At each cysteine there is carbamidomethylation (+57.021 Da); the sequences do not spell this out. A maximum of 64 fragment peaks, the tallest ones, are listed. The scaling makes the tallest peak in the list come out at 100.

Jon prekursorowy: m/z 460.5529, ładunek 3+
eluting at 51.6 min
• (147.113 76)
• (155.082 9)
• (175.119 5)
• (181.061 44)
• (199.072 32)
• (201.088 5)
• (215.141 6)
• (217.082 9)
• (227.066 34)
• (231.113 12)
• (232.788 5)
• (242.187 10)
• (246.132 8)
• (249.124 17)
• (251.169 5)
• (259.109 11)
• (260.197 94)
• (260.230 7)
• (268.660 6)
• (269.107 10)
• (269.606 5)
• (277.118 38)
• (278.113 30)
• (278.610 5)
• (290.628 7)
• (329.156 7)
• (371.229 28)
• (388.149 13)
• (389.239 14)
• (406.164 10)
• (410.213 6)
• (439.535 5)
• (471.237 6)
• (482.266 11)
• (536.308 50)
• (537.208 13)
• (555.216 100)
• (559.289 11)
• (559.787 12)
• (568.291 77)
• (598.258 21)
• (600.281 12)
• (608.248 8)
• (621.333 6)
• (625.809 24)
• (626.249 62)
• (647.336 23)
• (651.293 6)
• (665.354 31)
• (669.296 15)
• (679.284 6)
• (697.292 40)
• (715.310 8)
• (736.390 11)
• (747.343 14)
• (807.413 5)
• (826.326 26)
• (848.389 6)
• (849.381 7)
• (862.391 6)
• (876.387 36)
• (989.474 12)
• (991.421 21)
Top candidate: EDGDRAAEFELK
Confidence in the match: confident
Other contenders: none
PTMs: none | Theoretical neutral mass: 1378.6365 Da | Error: +0.3 ppm | Bond coverage: 10 of 11 | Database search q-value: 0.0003 | Protein: DNA sliding clamp PCNA (RvY_05631-1, A0A1D1UVP9) | Position in protein: 112-123 | Residues whose order the peaks leave open: G3-D4
What each peak is:
- 147.11: y1
- 201.09: int AE
- 217.08: a2
- 227.07: b2-H2O
- 242.19: y2-H2O
- 249.12: int EF-CO
- 259.11: int EF-H2O
- 260.20: y2
- 268.66: y4++
- 277.12: int EF
- 278.11: b5-H2O++
- 329.16: int GDR
- 371.23: y3-H2O
- 388.15: int EFE-H2O
- 389.24: y3
- 406.16: int EFE
- 482.27: y8++
- 536.31: y4
- 555.22: b5-H2O
- 559.29: y10-H2O++
- 559.79: y10-NH3++
- 568.29: y10++
- 625.81: y11++
- 626.25: b6-H2O
- 647.34: y5-H2O
- 665.35: y5
- 697.29: b7-H2O
- 715.31: b7
- 736.39: y6
- 807.41: y7
- 826.33: b8-H2O
- 991.42: b9

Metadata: Organisms in this study: Ramazzottius varieornatus and Hypsibius exemplaris. Conditions of this sample: material: storage cells; treatment: starved 48 h. The protease used was trypsin. Which instrument and fragmentation? Orbitrap Exploris 480 and HCD.